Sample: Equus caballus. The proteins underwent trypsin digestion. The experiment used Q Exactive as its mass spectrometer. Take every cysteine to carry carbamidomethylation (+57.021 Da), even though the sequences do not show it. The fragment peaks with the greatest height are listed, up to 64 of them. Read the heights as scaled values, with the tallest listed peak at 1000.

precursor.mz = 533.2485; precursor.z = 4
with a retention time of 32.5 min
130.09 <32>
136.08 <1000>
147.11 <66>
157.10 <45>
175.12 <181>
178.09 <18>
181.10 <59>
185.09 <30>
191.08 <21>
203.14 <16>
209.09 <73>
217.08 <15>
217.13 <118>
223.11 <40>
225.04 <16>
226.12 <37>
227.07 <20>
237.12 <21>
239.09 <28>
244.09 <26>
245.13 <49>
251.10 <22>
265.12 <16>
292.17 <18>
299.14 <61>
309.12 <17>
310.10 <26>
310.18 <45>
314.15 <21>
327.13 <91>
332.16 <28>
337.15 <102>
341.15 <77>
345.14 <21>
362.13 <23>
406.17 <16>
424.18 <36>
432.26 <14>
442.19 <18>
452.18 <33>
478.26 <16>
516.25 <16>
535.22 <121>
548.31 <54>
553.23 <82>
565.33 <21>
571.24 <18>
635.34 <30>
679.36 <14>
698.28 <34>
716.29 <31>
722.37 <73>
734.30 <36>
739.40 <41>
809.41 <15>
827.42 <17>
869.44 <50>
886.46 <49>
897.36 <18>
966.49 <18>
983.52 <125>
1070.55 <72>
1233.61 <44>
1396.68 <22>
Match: EPQDTYYYSPFSSPHRR (prob. 0.99)
PTMs: none; Molecular formula: C96H132N26O30; Explained intensity: 79%; Taxon: Equus caballus; Neutral mass: 2128.965 Da; Order taken from the database: E1-T5, P14-R16
Peaks accounted for: 136.08 imm. Y | 157.10 SP-CO internal | 175.12 y1 | 185.09 SP internal | 209.09 b2-H2O | 217.08 DT internal | 217.13 PF-CO internal | 223.11 YS-CO internal | 226.12 PQ internal | 237.12 TY-CO internal | 244.09 QD internal | 245.13 PF internal | 251.10 YS internal | 265.12 TY internal | 314.15 SPF-H2O internal | 327.13 QDT-H2O internal | 332.16 SPF internal | 337.15 b3-H2O | 341.15 PQD internal | 345.14 QDT internal | 442.19 PQDT internal | 452.18 b4-H2O | 548.31 y4-NH3 | 553.23 b5-H2O | 565.33 y4 | 571.24 b5 | 635.34 y5-NH3 | 716.29 b6-H2O | 722.37 y6-NH3 | 734.30 b6 | 739.40 y6 | 869.44 y7-NH3 | 886.46 y7 | 897.36 b7 | 966.49 y8-NH3 | 983.52 y8 | 1070.55 y9 | 1233.61 y10 | 1396.68 y11